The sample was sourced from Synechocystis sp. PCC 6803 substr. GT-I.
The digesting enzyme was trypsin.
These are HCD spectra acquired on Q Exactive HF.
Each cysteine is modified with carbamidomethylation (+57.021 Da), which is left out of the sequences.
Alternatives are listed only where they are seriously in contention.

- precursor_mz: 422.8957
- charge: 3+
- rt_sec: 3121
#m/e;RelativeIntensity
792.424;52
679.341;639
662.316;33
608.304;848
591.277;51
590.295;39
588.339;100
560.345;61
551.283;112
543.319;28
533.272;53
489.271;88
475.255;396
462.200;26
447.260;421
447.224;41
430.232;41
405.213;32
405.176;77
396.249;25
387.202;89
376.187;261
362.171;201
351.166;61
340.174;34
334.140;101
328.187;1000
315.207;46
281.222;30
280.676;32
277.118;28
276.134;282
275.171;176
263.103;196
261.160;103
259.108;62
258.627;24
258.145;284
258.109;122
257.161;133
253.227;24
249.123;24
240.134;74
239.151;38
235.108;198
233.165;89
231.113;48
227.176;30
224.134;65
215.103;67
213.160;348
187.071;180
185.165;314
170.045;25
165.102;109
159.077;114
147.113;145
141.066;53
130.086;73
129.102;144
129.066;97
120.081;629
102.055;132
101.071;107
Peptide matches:
* IVDFLAGEFQK	99%
Modified residues: none
Elemental formula: C60H91N13O17
Precursor mass error: -0.3 ppm
Matched intensity: 90%
Bond coverage: 8 of 10
Protein match: Chaperone protein DnaK2 (dnaK2, P22358)
Residues: 231-241
Precursor neutral mass: 1265.665 Da
Interpreted peaks:
328.19: b3
608.30: y5
679.34: y6
120.08: F immonium
447.26: a4
475.26: b4
213.16: b2
185.17: a2
258.15: y2-NH3
276.13: int(FQ)
376.19: int(DFL)
362.17: int(VDF)
235.11: int(DF-CO)
263.10: int(DF)
187.07: int(GE)
275.17: y2
147.11: y1
129.10: y1-H2O
257.16: y2-H2O
102.06: E immonium
258.11: int(AGE)
159.08: int(GE-CO)
551.28: y4
101.07: Q immonium
261.16: int(FL)
334.14: int(GEF)
588.34: b5
129.07: int(AG)
233.17: int(FL-CO)
405.18: int(EFQ)
130.09: y1-NH3
215.10: int(VD)
259.11: int(EF-H2O)
560.35: a5
533.27: y4-H2O
792.42: y7
591.28: y5-NH3
447.22: int(DFLA)
590.30: y5-H2O
340.17: y6(2+)
662.32: y6-NH3
405.21: y3-NH3
277.12: int(EF)
462.20: int(GEFQ)
249.12: int(EF-CO)